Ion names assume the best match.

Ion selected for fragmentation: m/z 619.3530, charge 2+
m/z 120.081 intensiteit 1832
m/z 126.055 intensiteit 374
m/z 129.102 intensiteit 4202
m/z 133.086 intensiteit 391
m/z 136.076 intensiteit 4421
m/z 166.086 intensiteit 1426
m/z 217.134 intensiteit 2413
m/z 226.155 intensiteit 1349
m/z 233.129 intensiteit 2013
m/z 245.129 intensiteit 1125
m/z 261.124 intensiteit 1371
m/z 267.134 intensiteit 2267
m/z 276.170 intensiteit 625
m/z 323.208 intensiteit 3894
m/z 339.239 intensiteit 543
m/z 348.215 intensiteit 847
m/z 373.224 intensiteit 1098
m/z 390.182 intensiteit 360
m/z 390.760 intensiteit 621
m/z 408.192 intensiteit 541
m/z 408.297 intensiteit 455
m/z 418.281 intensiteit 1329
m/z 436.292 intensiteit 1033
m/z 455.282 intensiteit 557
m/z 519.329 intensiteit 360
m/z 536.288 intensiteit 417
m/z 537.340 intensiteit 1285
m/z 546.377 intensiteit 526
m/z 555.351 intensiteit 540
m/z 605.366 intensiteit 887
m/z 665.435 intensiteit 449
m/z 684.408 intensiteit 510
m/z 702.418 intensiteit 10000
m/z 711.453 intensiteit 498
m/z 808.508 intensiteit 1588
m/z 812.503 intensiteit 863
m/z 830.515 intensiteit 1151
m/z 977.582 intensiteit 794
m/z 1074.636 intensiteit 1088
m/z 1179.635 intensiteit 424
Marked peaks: 166.086 y1 +F | 267.134 y2 +T | 605.366 y5 +PKI | 702.418 y6 +P | 830.515 y7 +K | 977.582 y8 +F | 1074.636 y9 +P | 261.124 b2 +YP | 408.192 b3 +F | 536.288 b4 +K | 684.408 y6-H2O | 812.503 y7-H2O | 390.182 b3-H2O | 233.129 a2 | 217.134 int PF-CO | 226.155 int KP | 245.129 int PF | 276.170 int FK | 323.208 int KPP | 339.239 int PKI | 373.224 int PFK | 436.292 int PPKI | 537.340 int PPKIT | 120.081 F immonium | 136.076 Y immonium
Candidates:
1. YPFKPPKITF [99%]
Modifications: none
Intensity explained: 77%
Backbone bonds with an ion: 7 of 9
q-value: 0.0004
Protein: Ubiquitin-conjugating enzyme E2 L3 (UBE2L3, P68036)
Taxon: Homo sapiens

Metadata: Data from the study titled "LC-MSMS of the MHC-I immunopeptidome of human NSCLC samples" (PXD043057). Taxonomy: Homo sapiens. Sample conditions: material: lung tumor tissue; clinical group: non-small cell lung carcinoma; extract: MHC class I immunoprecipitation (W6/32), eluted peptides. Digestion protocol: none (no protease). These spectra were measured on orbitrap.